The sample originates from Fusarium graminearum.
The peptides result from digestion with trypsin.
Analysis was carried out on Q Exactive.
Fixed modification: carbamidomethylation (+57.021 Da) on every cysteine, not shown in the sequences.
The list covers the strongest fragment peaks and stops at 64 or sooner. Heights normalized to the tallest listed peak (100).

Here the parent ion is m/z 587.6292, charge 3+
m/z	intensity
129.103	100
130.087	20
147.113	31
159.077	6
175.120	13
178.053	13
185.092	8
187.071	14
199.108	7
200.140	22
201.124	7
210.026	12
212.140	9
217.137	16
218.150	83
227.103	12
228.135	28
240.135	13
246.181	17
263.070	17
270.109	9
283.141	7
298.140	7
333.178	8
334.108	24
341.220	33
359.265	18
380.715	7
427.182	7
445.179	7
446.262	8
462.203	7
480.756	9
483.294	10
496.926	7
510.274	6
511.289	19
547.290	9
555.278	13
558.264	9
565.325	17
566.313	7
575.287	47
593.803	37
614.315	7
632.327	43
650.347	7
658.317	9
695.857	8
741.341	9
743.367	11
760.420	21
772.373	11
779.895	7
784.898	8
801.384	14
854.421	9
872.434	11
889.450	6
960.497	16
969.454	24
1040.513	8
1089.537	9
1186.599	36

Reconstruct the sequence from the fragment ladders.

The neutral mass of the precursor (m/z 587.6292, 3+) is 1759.866 Da.

y series, C-terminal residue first, counted from water plus a proton (19.018):
y1 147.113: +128.095 = K
y2 218.150: +71.037 = A
y3 333.178: +115.028 = D
y4 446.262: +113.084 = L/I
y? 632.327: +186.065 = tentatively W, or A + D, or E + G, order unknown
y? 760.420: +128.093 = K
y? 889.450: +129.030 = E
y? 960.497: +71.047 = A
y? 1089.537: +129.040 = E
From the last y ion to the intact peptide (MH+): 671.34 = residues left unassigned

For the b series, read from the N-terminus and start from a proton (1.007):
b? 462.203: +461.196 = residues left unassigned
b? 575.287: +113.084 = L/I
b? 801.384: +226.097 = tentatively E + P, order unknown
b? 872.434: +71.050 = A
b? 1186.599: +314.165 = tentatively K + W, order unknown

b 575.287 plus y 1089.537 differs from the neutral mass plus two protons by 97.06 = P
b 1186.599 plus y 632.327 differs from the neutral mass plus two protons by 57.05 = G
b 1186.599 plus y 446.262 differs from the neutral mass plus two protons by 129.02 = E

Reading, N- to C-terminus: [461.196 Da]LPEAEKGELDAK (unresolved stretches are given as masses). Mass does not tell L from I, so L stands for either.

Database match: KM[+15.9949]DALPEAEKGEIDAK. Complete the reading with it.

- KM[+15.9949]DA: calculated 461.194, observed 461.196
Total: 1759.866 Da calculated, 1759.866 Da from the precursor.

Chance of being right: 99%
Identified fragments: 129.103 [y1-H2O], 130.087 [y1-NH3], 147.113 [y1], 159.077 [int. DA-CO], 187.071 [int. DA], 199.108 [int. PE-CO], 200.140 [y2-H2O], 201.124 [y2-NH3], 212.140 [b2-CH4SO], 218.150 [y2], 227.103 [int. PE], 263.070 [int. M[+15.9949]D], 298.140 [int. PEA], 333.178 [y3], 334.108 [int. M[+15.9949]DA], 380.715 [y7++], 427.182 [int. PEAE], 445.179 [b4-NH3], 446.262 [y4], 462.203 [b4], 480.756 [y9++], 511.289 [b5-CH4SO], 547.290 [a5], 555.278 [int. PEAEK], 558.264 [b5-NH3], 575.287 [b5], 593.803 [b11++], 614.315 [y6-H2O], 632.327 [y6], 650.347 [y12++], 658.317 [b12++], 743.367 [y14++], 760.420 [y7], 772.373 [b14++], 801.384 [b7], 854.421 [b8-H2O], 872.434 [b8], 889.450 [y8], 960.497 [y9], 1089.537 [y10], 1186.599 [b11]